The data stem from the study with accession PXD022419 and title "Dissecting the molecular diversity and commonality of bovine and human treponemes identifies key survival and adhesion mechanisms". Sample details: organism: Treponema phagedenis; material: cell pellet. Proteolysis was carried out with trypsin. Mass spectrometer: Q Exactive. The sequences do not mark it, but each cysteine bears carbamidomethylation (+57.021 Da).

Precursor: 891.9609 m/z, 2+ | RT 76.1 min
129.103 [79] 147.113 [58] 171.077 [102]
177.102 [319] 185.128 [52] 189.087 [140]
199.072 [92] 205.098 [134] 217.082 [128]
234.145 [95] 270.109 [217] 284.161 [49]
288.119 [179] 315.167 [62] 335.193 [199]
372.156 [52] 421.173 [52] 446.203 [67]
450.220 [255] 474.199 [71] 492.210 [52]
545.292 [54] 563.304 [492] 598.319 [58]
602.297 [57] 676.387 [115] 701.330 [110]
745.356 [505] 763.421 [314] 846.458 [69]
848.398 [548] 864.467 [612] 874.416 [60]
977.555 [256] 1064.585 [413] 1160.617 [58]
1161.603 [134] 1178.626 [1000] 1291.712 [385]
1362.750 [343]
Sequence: GFN(deam)TAINSLTSILDTSK 50%; or GFN(deam)TAINSITSILDTSK 50%
Observed mass: 1781.907 Da
Matched peaks (best match): 129.103 (y1-H2O) | 147.113 (y1) | 171.077 (internal TS-H2O) | 177.102 (a2) | 185.128 (internal AI) | 189.087 (internal TS) | 199.072 (internal N(deam)T-H2O) | 205.098 (b2) | 217.082 (internal N(deam)T) | 234.145 (y2) | 270.109 (internal N(deam)TA-H2O) | 288.119 (internal N(deam)TA) | 315.167 (internal INS) | 335.193 (y3) | 421.173 (b4) | 450.220 (y4) | 474.199 (b5-H2O) | 492.210 (b5) | 545.292 (y5-H2O) | 563.304 (y5) | 676.387 (y6) | 701.330 (b7-H2O) | 763.421 (y7) | 846.458 (y8-H2O) | 864.467 (y8) | 977.555 (y9) | 1064.585 (y10) | 1160.617 (y11-H2O) | 1161.603 (y11-NH3) | 1178.626 (y11) | 1291.712 (y12) | 1362.750 (y13)